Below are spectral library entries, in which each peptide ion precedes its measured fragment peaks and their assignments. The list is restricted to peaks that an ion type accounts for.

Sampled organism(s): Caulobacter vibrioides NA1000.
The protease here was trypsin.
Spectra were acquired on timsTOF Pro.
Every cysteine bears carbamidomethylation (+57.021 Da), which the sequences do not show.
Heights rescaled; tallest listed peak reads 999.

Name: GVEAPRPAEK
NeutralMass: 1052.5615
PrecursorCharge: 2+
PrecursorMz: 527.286
mz_values: [1053.566, 697.399, 897.478, 768.432, 879.455, 996.544, 357.174, 444.246, 679.389, 258.142, 426.230, 286.144]
intensity_values: [999, 396, 233, 218, 107, 83, 30, 27, 24, 24, 24, 23]
label: ["parent", "y(6)", "y(8)", "y(7)", "y(8)-H2O", "y(9)", "b(4)", "y(4)", "y(6)-H2O", "a(3)", "y(4)-H2O", "b(3)"]
Reliability: secure, 98%

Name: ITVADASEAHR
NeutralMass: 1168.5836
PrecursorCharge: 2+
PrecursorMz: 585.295
mz_values: [856.390, 785.352, 955.457, 670.325, 599.288, 1056.503, 296.195, 576.295, 512.253, 500.266, 938.427, 387.188, 519.757, 571.304, 469.226, 286.136, 838.391, 383.213, 658.336, 840.400, 197.126, 314.205, 839.354, 995.489, 1038.490]
intensity_values: [999, 608, 493, 368, 343, 301, 268, 71, 59, 57, 44, 44, 29, 25, 25, 24, 21, 20, 19, 17, 16, 16, 15, 12, 10]
label: ["y(8)", "y(7)", "y(9)", "y(6)", "y(5)", "y(10)", "b(3)-H2O", "parent-H2O(2+)", "y(4)", "b(5)", "y(9)-NH3", "int(TVAD)", "y(10)-H2O(2+)", "b(6)", "y(9)-H2O(2+)", "int(VAD)", "y(8)-H2O", "y(3)", "b(7)", "b(9)-H2O", "b(2)-H2O", "b(3)", "y(8)-NH3", "b(10)", "y(10)-H2O"]
Reliability: secure, 99%

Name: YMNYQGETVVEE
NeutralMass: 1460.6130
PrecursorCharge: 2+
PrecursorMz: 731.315
mz_values: [259.089, 1068.441, 277.100, 1185.527, 1086.442, 700.274, 869.309, 988.391, 886.342, 987.390, 409.153, 376.172, 890.399, 295.107, 267.113, 683.241, 1167.515]
intensity_values: [999, 917, 514, 397, 382, 350, 334, 315, 309, 294, 235, 160, 136, 119, 116, 116, 114]
label: ["y(2)-H2O", "b(9)-H2O", "y(2)", "b(10)", "b(9)", "b(5)", "b(7)-NH3", "b(8) 13C", "b(7)", "b(8)", "b(3)", "y(3)", "y(8)", "b(2)", "a(2)", "b(5)-NH3", "y(10)"]
Reliability: secure, 99%

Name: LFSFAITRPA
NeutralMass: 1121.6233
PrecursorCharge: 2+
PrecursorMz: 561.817
mz_values: [628.377, 775.438, 862.480, 557.336, 348.191, 552.819, 330.178, 495.252, 553.310, 343.209, 477.252, 844.463]
intensity_values: [999, 750, 743, 567, 509, 216, 141, 141, 128, 125, 115, 43]
label: ["y(6)", "y(7)", "y(8)", "y(5)", "b(3)", "parent-H2O(2+)", "b(3)-H2O", "b(4)", "parent-NH3(2+)", "y(3)", "b(4)-H2O", "y(8)-H2O"]
Reliability: secure, 99%